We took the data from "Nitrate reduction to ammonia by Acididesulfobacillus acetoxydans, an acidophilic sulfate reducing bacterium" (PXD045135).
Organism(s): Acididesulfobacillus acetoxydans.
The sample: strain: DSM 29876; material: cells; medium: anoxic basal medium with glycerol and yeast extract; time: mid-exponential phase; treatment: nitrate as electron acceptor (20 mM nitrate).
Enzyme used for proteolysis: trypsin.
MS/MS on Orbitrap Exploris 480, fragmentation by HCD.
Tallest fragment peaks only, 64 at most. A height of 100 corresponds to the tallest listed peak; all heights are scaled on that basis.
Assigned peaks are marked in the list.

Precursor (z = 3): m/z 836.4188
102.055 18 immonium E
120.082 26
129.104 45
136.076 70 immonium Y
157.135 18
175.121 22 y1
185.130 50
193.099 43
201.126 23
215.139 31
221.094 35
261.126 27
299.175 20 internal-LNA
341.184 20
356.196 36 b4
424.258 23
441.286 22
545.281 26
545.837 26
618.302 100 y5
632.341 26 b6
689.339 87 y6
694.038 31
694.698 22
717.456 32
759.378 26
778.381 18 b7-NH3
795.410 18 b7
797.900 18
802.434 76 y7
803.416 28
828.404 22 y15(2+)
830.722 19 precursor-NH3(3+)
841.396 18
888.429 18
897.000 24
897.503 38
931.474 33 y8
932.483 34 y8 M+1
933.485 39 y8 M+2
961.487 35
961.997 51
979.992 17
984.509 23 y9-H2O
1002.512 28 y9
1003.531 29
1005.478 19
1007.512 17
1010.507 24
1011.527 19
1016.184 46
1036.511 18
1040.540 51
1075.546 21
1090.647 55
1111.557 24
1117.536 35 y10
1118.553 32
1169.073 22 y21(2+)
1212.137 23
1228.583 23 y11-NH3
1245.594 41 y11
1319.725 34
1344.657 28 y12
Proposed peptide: GLNALYYGPDVVQDAEIAGEWAR
Reliability: 99%
Could also be: none
Molecular formula: C113H167N29O36
Precursor error: +8.7 ppm
Matched intensity: 41%
Order not fixed by the main ion series: G1-L2, N3-A4, L5-Y6, P9-V11, G19-A22